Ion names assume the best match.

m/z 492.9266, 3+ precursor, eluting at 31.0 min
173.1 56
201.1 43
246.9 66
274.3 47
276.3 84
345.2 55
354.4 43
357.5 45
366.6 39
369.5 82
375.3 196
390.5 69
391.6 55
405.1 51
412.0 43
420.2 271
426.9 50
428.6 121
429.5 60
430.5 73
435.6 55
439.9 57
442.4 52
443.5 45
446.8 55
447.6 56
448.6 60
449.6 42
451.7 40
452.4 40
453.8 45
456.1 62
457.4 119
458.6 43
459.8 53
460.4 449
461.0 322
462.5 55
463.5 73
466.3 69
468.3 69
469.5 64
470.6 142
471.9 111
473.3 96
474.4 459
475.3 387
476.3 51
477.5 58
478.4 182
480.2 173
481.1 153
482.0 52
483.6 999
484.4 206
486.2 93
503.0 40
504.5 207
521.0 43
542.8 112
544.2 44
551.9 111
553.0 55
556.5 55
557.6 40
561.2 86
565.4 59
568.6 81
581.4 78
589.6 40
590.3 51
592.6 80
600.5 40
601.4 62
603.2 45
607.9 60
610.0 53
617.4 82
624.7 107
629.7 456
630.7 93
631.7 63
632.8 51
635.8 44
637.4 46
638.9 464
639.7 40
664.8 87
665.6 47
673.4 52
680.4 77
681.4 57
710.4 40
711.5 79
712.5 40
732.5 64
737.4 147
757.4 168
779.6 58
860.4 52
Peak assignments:
201.1	b2
276.3	y2
375.3	y3
478.4	b9-H2O²⁺
504.5	y4
551.9	b10²⁺
617.4	y5
638.9	y11²⁺
732.5	y6
860.4	b8
Best match: TVDRTATDLEVTR (0.99)
PTMs: none
Formula: C60H105N19O24
Precursor mass error: -0.0 ppm
Intensity explained: 14%

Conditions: Sampled organism(s): Magallana gigas. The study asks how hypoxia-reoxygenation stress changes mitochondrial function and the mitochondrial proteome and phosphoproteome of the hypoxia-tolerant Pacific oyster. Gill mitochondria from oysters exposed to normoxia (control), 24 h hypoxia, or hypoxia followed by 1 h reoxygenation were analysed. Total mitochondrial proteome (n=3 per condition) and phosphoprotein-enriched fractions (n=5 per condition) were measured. Recorded for this sample: material: gill mitochondria. The digest was prepared with trypsin. Method used for fragmentation: CID. MS2 resolution: low (0.5 m/z tolerance).